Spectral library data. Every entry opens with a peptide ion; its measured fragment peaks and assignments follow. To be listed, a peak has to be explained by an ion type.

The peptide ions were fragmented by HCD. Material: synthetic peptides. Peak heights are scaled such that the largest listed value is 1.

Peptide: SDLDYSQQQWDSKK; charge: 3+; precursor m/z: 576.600
129.102; 1.00 "y1-H2O+" | 130.086; 0.24 "y1-NH3+" | 136.076; 0.98 "Y immonium"
147.113; 0.40 "y1+" | 159.091; 0.14 "W immonium" | 175.071; 0.68 "a2+"
201.123; 0.54 "internal DL-CO" | 203.066; 0.73 "b2+" | 216.098; 0.25 "internal SQ"
216.134; 0.33 "internal SK" | 223.107; 0.15 "internal YS-CO" | 229.118; 0.31 "internal DL"
251.102; 0.99 "internal YS" | 257.125; 0.19 "internal QQ" | 275.207; 0.18 "y2+"
279.098; 0.30 "internal DY" | 362.240; 0.48 "y3+" | 477.266; 0.45 "y4+"
515.756; 0.14 "y8-NH3++" | 567.776; 0.25 "y9++" | 649.314; 0.15 "y10++"
663.346; 0.54 "y5+" | 774.379; 0.24 "y6-NH3+" | 791.406; 0.29 "y6+"
902.438; 0.30 "y7-NH3+" | 919.464; 0.34 "y7+" | 1030.500; 0.16 "y8-NH3+"
1134.551; 0.35 "y9+"
Confidence: 0.99

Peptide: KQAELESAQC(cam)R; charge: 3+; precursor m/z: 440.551
102.055; 0.56 "E immonium" | 131.081; 0.15 "internal SA-CO" | 158.092; 0.12 "y1-NH3+"
159.076; 0.13 "internal SA" | 175.119; 0.57 "y1+" | 200.104; 0.19 "internal QA"
232.107; 0.12 "y3++" | 318.123; 0.12 "y2-NH3+" | 329.146; 0.17 "internal QAE"
335.147; 0.35 "y2+" | 446.179; 0.25 "y3-NH3+" | 457.241; 0.35 "b4+"
463.208; 0.97 "y3+" | 534.243; 0.49 "y4+" | 570.326; 0.45 "b5+"
621.279; 1.00 "y5+" | 699.365; 0.15 "b6+" | 732.314; 0.22 "y6-H2O+"
Confidence: 0.99